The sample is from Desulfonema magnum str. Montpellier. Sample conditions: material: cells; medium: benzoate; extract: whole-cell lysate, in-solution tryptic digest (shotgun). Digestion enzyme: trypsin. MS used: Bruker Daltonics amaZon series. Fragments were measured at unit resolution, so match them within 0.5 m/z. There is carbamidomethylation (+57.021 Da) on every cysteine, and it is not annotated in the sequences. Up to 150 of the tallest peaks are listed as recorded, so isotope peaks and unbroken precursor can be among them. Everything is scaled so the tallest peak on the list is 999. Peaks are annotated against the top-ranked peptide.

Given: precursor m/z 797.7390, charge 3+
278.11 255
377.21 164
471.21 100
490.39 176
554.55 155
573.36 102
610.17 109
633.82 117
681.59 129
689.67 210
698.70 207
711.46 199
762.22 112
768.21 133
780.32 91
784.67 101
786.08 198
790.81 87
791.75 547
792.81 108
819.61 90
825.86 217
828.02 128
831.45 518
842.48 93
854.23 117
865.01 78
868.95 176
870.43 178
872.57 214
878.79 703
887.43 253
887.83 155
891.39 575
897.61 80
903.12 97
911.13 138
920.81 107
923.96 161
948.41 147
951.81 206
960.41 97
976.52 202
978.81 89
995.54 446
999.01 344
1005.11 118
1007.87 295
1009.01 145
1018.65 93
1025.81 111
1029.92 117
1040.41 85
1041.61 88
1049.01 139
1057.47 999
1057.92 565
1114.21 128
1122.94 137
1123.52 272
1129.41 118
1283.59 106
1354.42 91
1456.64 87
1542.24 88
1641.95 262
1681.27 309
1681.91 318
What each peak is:
- 278.11: y2
- 377.21: y3
- 490.39: y4
- 610.17: b5
- 711.46: b6
- 780.32: b13++ or a7
- 791.75: precursor-H2O+++
- 878.79: b15-H2O++
- 887.83: b15++
- 891.39: y15++
- 948.41: y16++
- 951.81: b16++
- 995.54: y8
- 999.01: b17-H2O++
- 1029.92: y17++
- 1057.47: b18++
- 1114.21: b19-H2O++
- 1123.52: b19++
- 1283.59: b11
What it could be:
* NSMYNTPPCFAIYTIQLVMK, 0.99
PTMs: only the fixed ones
Formula: C108H167N25O30S3
Monoisotopic mass: 2390.1473 Da
Precursor error: +20.0 ppm
Share of listed intensity explained: 42%
Protein match: Phosphoserine aminotransferase (serC, A0A975BW58)
Species: Desulfonema magnum
Observed mass: 2390.195 Da
Order not shown by the fragments: N1-M3, P7-A11, Y13-I15